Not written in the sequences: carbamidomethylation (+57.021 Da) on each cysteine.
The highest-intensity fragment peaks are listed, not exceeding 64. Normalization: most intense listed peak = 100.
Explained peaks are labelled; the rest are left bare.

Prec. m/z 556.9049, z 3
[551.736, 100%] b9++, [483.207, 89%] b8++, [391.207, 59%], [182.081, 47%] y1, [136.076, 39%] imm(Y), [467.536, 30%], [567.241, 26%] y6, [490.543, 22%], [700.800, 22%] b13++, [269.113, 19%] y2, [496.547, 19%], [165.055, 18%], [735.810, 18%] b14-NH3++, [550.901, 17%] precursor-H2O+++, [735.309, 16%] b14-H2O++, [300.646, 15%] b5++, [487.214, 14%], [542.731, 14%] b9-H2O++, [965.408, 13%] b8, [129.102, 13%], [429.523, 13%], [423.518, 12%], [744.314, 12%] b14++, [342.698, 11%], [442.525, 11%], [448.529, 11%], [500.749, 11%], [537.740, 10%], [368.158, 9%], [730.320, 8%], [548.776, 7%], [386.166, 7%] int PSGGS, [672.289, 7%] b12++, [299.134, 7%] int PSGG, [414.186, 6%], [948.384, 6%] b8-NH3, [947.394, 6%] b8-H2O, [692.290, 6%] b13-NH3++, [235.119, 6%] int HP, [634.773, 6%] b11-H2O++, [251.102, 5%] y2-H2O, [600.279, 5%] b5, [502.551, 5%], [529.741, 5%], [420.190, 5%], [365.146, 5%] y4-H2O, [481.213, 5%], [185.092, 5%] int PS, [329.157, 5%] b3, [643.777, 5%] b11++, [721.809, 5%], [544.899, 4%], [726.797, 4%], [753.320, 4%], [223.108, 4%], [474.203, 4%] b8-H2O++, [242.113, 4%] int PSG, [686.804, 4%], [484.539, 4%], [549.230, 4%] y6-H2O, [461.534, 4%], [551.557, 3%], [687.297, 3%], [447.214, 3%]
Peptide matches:
1) GRDRDYSDHPSGGSY 99%
PTMs: none; Elemental formula: C68H97N23O27; Precursor mass error: +0.3 ppm; Cleavages seen: 8 of 14; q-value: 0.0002; Residues the ladder does not order: G1-D3, R4-D5, Y6-D8, P10-S11

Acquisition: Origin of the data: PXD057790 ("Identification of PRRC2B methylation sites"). Sample source (organism): Homo sapiens. Sample details: strain: HEK 293T; extract: chymotrypsin digest. Proteins were cut into peptides with chymotrypsin. Note that the data were acquired on Q Exactive with HCD fragmentation.